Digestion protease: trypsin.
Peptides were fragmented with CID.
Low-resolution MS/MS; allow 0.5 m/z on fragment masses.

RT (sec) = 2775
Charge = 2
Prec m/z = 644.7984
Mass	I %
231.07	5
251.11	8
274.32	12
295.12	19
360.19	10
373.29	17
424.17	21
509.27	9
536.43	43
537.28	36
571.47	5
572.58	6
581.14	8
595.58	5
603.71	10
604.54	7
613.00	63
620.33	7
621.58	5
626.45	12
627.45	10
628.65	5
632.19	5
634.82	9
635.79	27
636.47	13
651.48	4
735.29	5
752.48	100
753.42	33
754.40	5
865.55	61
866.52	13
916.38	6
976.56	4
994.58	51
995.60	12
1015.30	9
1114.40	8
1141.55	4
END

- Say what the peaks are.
  274.32	y2+ +VR
373.29	y3+ +V
536.43	y4+ +Y
651.48	y5+ +D
752.48	y6+ +T
865.55	y7+ +I
994.58	y8+ +E
1141.55	y9+ +M(ox)
571.47	y9++
295.12	b2+ +M(ox)M(ox)
424.17	b3+ +E
916.38	b7+
1114.40	b9+ +VV
976.56	y8-H2O+
620.33	b5-H2O+
735.29	b6-H2O+
509.27	a4+
635.79	precursor-H2O++
866.52	y7+ iso1
995.60	y8+ iso1

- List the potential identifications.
  1. M(ox)M(ox)EITDYVVR (confidence 0.99)

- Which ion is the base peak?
  The peak at m/z 752.48 is y6+: the last 6 residues (TDYVVR), charge 1+.

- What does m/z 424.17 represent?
  At m/z 424.17 the ion is b3+, which denotes the first 3 residues (MME), charge 1+.

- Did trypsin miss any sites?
  No, none.

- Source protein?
  Mitochondrial-processing peptidase subunit beta (A0A8W8LKQ2), residues 363 to 372; the same sequence is also encoded elsewhere (other genes: 10).